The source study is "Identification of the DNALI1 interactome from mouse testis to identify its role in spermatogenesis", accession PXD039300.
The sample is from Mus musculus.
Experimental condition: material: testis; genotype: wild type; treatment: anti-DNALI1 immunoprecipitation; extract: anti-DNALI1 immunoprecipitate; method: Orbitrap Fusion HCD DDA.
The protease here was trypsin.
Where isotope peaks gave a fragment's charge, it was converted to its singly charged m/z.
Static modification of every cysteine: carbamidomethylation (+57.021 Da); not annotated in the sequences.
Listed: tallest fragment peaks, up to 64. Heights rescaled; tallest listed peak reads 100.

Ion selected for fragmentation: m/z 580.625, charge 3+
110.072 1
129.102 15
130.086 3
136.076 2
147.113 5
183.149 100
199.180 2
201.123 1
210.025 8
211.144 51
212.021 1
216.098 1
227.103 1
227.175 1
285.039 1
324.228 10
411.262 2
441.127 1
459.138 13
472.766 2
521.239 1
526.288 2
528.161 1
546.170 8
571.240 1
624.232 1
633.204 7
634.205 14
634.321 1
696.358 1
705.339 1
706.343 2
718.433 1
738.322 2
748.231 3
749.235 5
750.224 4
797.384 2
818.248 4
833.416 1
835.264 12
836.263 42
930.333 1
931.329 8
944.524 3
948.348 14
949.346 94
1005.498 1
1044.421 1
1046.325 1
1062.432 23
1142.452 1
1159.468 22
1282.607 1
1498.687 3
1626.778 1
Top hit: no peptide assigned
Neutral mass: 1738.853 Da